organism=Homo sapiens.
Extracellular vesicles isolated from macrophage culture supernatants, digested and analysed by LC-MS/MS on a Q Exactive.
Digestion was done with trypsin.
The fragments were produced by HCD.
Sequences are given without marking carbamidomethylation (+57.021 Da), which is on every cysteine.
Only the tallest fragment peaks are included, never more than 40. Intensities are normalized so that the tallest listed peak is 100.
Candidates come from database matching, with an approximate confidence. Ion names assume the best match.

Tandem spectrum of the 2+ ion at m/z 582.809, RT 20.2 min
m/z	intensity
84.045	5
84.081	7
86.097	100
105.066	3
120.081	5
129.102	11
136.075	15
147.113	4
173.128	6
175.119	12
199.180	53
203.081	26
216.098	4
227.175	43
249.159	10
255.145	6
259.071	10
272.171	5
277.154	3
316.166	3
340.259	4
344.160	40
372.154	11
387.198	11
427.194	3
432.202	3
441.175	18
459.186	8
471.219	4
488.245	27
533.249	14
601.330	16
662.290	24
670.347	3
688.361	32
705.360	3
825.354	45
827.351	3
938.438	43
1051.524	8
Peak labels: 175.119 y1 +R | 272.171 y2 +P | 432.202 y3 +C | 533.249 y4 +T | 662.290 y5 +E | 825.354 y6 +Y | 938.438 y7 +L | 1051.524 y8 +L | 227.175 b2 +IL | 340.259 b3 +L | 255.145 y2-NH3 | 199.180 a2 | 249.159 int. LY-CO | 277.154 int. LY | 84.045 imm. E-H2O | 86.097 imm. L/I | 136.075 imm. Y
Putative peptide: ILLYETCPR, probability 99%
Elemental formula: C52H85N13O15S | Order not shown by the fragments: none